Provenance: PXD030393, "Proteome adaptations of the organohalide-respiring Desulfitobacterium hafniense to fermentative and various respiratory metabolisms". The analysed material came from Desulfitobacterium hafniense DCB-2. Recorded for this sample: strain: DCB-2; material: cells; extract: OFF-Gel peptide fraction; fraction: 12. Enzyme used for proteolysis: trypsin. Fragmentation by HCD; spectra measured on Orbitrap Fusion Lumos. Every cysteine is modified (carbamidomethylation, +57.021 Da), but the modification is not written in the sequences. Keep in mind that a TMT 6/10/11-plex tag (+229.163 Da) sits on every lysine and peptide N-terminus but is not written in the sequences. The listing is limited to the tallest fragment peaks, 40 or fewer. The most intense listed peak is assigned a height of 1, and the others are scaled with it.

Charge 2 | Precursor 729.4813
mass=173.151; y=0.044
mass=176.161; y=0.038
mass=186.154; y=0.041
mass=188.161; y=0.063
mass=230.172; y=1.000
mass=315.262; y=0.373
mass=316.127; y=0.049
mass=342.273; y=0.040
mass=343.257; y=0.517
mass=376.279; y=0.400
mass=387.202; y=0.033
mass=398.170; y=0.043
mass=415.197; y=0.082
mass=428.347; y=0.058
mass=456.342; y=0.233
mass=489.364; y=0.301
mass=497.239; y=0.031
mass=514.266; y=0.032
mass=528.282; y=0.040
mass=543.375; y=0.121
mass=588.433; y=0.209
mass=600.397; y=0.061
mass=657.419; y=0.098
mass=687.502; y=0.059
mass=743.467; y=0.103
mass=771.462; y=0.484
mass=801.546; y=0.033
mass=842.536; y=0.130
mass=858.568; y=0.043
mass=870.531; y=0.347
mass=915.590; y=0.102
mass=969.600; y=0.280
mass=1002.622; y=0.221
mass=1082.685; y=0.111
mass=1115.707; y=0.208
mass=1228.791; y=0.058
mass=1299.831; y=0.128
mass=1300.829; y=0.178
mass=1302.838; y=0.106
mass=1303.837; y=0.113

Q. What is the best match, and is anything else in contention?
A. IISGGNVVIK
Estimated probability: 99%

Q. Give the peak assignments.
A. y1 +K at 376.28, y2 +I at 489.36, y3 +V at 588.43, y4 +V at 687.50, y5 +N at 801.55, y6 +G at 858.57, y7 +G at 915.59, y8 +S at 1002.62, y9 +I at 1115.71, b1 +I at 343.26, b2 +I at 456.34, b3 +S at 543.38, b4 +G at 600.40, b5 +G at 657.42, b6 +N at 771.46, b7 +V at 870.53, b8 +V at 969.60, b9 +I at 1082.69, a1 at 315.26, a2 at 428.35, a6 at 743.47, a7 at 842.54, internal SGGN at 316.13, whole tag at 230.17

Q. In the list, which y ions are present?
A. y1, y2, y3, y4, y5, y6, y7, y8 and y9.